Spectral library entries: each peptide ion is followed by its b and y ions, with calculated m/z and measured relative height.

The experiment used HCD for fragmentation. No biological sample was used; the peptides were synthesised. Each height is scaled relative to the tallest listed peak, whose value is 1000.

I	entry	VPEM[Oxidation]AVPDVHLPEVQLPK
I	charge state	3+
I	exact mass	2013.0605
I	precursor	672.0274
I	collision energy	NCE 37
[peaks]
147.113;231 <y1>
197.128;162 <b2>
244.166;1000 <y2>
326.171;426 <b3>
357.250;192 <y3>
405.740;75 <y7++>
473.206;59 <b4>
485.308;99 <y4>
530.811;67 <y9++>
544.244;753 <b5>
546.263;237 <b10++>
580.345;60 <y10++>
584.377;115 <y5>
602.805;54 <b11++>
643.312;359 <b6>
651.332;11 <b12++>
686.385;136 <y12++>
713.419;45 <y6>
715.853;90 <b13++>
735.919;14 <y13++>
740.365;12 <b7>
765.387;24 <b14++>
810.472;972 <y7>
829.416;16 <b15++>
855.392;344 <b8>
923.556;227 <y8>
954.460;196 <b9>
1060.615;51 <y9>
1091.519;25 <b10>
1159.683;20 <y10>
1204.603;21 <b11>
1371.763;87 <y12>
END

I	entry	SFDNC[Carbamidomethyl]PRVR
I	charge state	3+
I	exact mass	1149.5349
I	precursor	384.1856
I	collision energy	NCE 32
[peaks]
175.119;216 <y1>
235.108;67 <b2>
264.174;98 <y4++>
274.187;58 <y2>
344.190;105 <y5++>
350.135;6 <b3>
401.211;829 <y6++>
430.288;4 <y3>
458.725;1000 <y7++>
527.341;70 <y4>
532.259;207 <y8++>
687.372;12 <y5>
801.415;5 <y6>
END

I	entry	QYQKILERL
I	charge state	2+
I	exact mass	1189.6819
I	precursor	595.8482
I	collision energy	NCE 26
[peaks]
288.203;227 <y2>
292.129;276 <b2>
386.258;117 <y6++>
417.246;307 <y3>
420.188;155 <b3>
450.287;204 <y7++>
530.330;1000 <y4>
531.819;344 <y8++>
548.283;70 <b4>
643.414;682 <y5>
661.367;69 <b5>
771.509;667 <y6>
899.567;719 <y7>
1062.631;66 <y8>
END

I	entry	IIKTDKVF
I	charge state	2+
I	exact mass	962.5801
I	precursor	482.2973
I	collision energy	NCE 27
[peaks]
166.086;287 <y1>
227.175;288 <b2>
265.155;95 <y2>
350.224;30 <b6++>
355.270;21 <b3>
369.213;525 <y6++>
393.250;44 <y3>
399.758;245 <b7++>
425.755;255 <y7++>
456.318;32 <b4>
508.277;40 <y4>
571.345;43 <b5>
609.324;285 <y5>
699.440;149 <b6>
737.419;1000 <y6>
798.508;168 <b7>
850.503;129 <y7>
END

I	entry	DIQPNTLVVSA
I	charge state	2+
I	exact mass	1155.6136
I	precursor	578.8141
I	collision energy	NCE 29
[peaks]
177.087;1000 <y2>
229.118;650 <b2>
276.155;194 <y3>
357.177;143 <b3>
669.320;104 <b6>
782.404;223 <b7>
800.451;107 <y8>
881.473;275 <b8>
980.541;60 <b9>
1067.573;25 <b10>
END

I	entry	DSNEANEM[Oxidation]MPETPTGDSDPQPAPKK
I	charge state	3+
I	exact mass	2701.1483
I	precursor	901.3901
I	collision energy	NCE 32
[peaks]
203.066;73 <b2>
317.109;103 <b3>
372.261;275 <y3>
383.235;86 <y7++>
446.152;134 <b4>
517.189;81 <b5>
540.350;379 <y5>
669.338;348 <y13++>
719.862;148 <y14++>
760.274;122 <b7>
765.462;1000 <y7>
832.910;398 <y16++>
898.430;167 <y17++>
967.521;176 <y9>
1139.569;149 <y11>
1337.670;503 <y13>
1664.813;174 <y16>
END

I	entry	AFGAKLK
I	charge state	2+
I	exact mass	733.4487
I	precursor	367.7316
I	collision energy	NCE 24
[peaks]
147.113;53 <y1>
219.113;128 <b2>
258.679;21 <y5++>
260.197;38 <y2>
276.134;26 <b3>
332.213;312 <y6++>
347.171;4 <b4>
388.292;33 <y3>
459.329;46 <y4>
516.350;1000 <y5>
588.350;24 <b6>
663.419;134 <y6>
END

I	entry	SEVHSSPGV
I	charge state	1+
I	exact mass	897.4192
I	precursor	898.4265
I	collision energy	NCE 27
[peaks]
272.160;36 <y3>
359.193;37 <y4>
453.209;363 <b4>
540.241;465 <b5>
583.283;252 <y6>
627.273;1000 <b6>
682.352;172 <y7>
724.326;36 <b7>
781.348;97 <b8>
END

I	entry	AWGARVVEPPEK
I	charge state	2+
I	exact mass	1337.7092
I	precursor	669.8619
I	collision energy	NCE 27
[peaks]
147.113;118 <y1>
258.124;59 <b2>
373.208;110 <y3>
435.235;29 <b8++>
470.261;861 <y4>
483.761;64 <b9++>
532.288;34 <b10++>
541.304;17 <y10++>
542.283;23 <b5>
599.304;29 <y5>
634.343;44 <y11++>
740.420;85 <b7>
869.463;1000 <b8>
966.516;82 <b9>
1081.600;55 <y10>
1192.611;168 <b11>
END